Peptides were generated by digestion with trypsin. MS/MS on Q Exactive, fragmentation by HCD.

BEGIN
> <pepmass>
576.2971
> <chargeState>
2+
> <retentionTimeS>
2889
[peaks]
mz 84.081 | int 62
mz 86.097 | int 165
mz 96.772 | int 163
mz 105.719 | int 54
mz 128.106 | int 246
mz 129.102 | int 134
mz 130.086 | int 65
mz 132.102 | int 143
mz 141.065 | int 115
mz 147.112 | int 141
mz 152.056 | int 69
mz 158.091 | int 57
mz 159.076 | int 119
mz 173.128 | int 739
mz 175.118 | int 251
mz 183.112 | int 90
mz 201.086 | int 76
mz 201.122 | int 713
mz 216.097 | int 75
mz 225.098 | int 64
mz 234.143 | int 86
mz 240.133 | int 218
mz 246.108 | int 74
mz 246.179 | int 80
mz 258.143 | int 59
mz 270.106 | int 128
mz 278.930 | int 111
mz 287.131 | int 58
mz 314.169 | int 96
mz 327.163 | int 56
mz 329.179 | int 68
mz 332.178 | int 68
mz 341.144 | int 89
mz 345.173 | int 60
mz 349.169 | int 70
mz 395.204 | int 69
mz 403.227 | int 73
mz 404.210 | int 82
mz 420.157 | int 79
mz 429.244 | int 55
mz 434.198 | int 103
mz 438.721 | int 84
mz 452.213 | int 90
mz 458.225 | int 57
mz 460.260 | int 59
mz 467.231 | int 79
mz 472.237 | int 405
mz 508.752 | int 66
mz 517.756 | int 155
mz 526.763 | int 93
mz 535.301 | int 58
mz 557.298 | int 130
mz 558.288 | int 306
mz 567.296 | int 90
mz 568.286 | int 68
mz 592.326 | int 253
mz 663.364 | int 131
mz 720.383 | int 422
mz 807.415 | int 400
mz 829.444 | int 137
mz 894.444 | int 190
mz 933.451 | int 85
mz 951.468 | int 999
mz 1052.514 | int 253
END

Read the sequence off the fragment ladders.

The precursor's neutral mass is 1150.580 Da, given m/z 576.2971 and charge 2+.

The y ions, taken from the C-terminus, build up from water plus a proton (19.018):
y1 147.112: +128.094 = K
y2 246.179: +99.067 = V
y? 535.301: +289.122 = a stretch that the mass alone does not identify
y? 592.326: +57.025 = G
y? 663.364: +71.038 = A
y? 720.383: +57.019 = G
y? 807.415: +87.032 = S
y? 894.444: +87.029 = S
y? 951.468: +57.024 = G
y? 1052.514: +101.046 = T
Between the last y ion and the whole peptide (MH+): 99.07 = V

b series (read from the N-terminus; start 1.007, a proton):
b2 201.122: +200.115 = a gap that could be L/I + S, or T + V
b3 258.143: +57.021 = G
b4 345.173: +87.030 = S

So far the sequence reads VTGSSGAG{289.122}VK, with masses in place of the unread parts.

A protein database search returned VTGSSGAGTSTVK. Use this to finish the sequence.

289.122: TST, 289.127 by calculation
Whole peptide: calculated 1150.583 Da, measured 1150.580.

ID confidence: secure
Matched peaks: 951.468 -> y11, 173.128 -> a2, 201.122 -> b2, 720.383 -> y8, 807.415 -> y9, 592.326 -> y6, 1052.514 -> y12, 240.133 -> b3-H2O, 894.444 -> y10, 517.756 -> y12-H2O 2+, 147.112 -> y1, 129.102 -> y1-H2O, 663.364 -> y7, 159.076 -> int. TG, 141.065 -> int. TG-H2O, 526.763 -> y12 2+, 183.112 -> b2-H2O, 933.451 -> y11-H2O, 438.721 -> y10-H2O 2+, 404.210 -> y9 2+, 246.179 -> y2, 467.231 -> y11-H2O 2+, 216.097 -> int. SGA, 246.108 -> int. TGS, 395.204 -> y9-H2O 2+, 130.086 -> y1-NH3, 84.081 -> imm K-NH3, 345.173 -> b4, 258.143 -> b3, 535.301 -> y5, 287.131 -> int. GAGT, 327.163 -> b4-H2O